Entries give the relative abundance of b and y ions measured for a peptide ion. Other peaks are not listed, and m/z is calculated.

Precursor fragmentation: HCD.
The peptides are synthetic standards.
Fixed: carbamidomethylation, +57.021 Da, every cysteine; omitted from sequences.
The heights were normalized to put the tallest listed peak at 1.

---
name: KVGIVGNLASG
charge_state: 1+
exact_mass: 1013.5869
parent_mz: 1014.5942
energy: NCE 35
mz_values: [163.071, 228.171, 285.192, 347.193, 398.276, 461.235, 497.345, 518.257, 617.325, 668.409, 781.493, 787.431, 852.530, 886.499, 939.562]
intensity_values: [0.05, 0.16, 0.24, 0.05, 0.70, 0.03, 1.00, 0.04, 0.18, 0.70, 0.76, 0.07, 0.60, 0.03, 0.21]
assignment: ["y2", "b2", "b3", "y4", "b4", "y5", "b5", "y6", "y7", "b7", "b8", "y9", "b9", "y10", "b10"]

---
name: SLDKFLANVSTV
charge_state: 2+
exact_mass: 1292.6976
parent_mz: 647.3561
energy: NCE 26
mz_values: [118.086, 201.123, 219.134, 306.166, 316.150, 388.221, 405.234, 444.245, 445.243, 494.777, 519.277, 538.293, 590.314, 591.314, 703.398, 704.398, 775.435, 889.478, 978.562, 988.546, 1075.578, 1093.589, 1176.626]
intensity_values: [0.10, 0.40, 1.00, 0.44, 0.07, 0.02, 0.05, 0.10, 0.37, 0.30, 0.11, 0.18, 0.09, 0.19, 0.02, 0.49, 0.47, 0.87, 0.03, 0.94, 0.52, 0.19, 0.08]
assignment: ["y1", "b2", "y2", "y3", "b3", "b7²⁺", "y4", "b4", "b8²⁺", "b9²⁺", "y5", "b10²⁺", "y6", "b5", "y7", "b6", "b7", "b8", "y9", "b9", "b10", "y10", "b11"]

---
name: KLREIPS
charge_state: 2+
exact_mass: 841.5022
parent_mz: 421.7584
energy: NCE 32
mz_values: [203.103, 264.169, 320.711, 369.237, 398.287, 527.330, 601.330, 640.414, 714.414]
intensity_values: [1.00, 0.04, 0.06, 0.09, 0.04, 0.30, 0.10, 0.59, 0.23]
assignment: ["y2", "b4²⁺", "b5²⁺", "b6²⁺", "b3", "b4", "y5", "b5", "y6"]

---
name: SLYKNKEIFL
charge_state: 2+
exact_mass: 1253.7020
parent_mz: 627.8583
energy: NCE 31
mz_values: [132.102, 201.123, 279.170, 364.187, 432.235, 446.269, 488.777, 492.282, 527.800, 562.311, 584.342, 606.325, 649.392, 734.420, 763.435, 863.462, 891.530, 976.546, 1054.593, 1123.615]
intensity_values: [0.17, 0.55, 1.00, 0.10, 0.17, 0.05, 0.15, 0.09, 0.22, 0.10, 0.07, 0.13, 0.09, 0.10, 0.18, 0.36, 0.27, 0.47, 0.26, 0.04]
assignment: ["y1", "b2", "y2", "b3", "b7²⁺", "y7²⁺", "b8²⁺", "b4", "y8²⁺", "b9²⁺", "y9²⁺", "b5", "y5", "b6", "y6", "b7", "y7", "b8", "y8", "b9"]

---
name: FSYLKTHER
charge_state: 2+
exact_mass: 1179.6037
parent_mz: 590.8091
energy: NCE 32
mz_values: [175.119, 235.108, 304.162, 335.685, 392.227, 398.171, 441.220, 473.759, 511.255, 517.275, 542.268, 639.350, 670.363, 740.398, 783.447, 877.457, 946.510, 1006.499, 1033.542]
intensity_values: [0.27, 0.23, 0.10, 0.12, 0.21, 0.23, 0.21, 0.50, 0.04, 0.58, 0.91, 0.01, 1.00, 0.03, 0.58, 0.02, 0.33, 0.03, 0.13]
assignment: ["y1", "b2", "y2", "y5²⁺", "y6²⁺", "b3", "y3", "y7²⁺", "b4", "y8²⁺", "y4", "b5", "y5", "b6", "y6", "b7", "y7", "b8", "y8"]

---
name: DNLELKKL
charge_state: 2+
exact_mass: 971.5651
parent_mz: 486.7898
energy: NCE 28
mz_values: [132.102, 230.077, 260.197, 343.161, 372.255, 388.292, 429.276, 472.204, 501.376, 585.288, 630.419, 743.503, 841.478]
intensity_values: [0.28, 1.00, 0.45, 0.22, 0.14, 0.19, 0.38, 0.21, 0.32, 0.07, 0.78, 0.49, 0.16]
assignment: ["y1", "b2", "y2", "b3", "y6²⁺", "y3", "y7²⁺", "b4", "y4", "b5", "y5", "y6", "b7"]

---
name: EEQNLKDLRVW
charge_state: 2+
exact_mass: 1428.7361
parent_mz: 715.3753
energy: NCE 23
mz_values: [573.351, 586.333, 613.330, 857.400]
intensity_values: [1.00, 0.33, 0.33, 0.67]
assignment: ["y4", "y9²⁺", "b10²⁺", "b7"]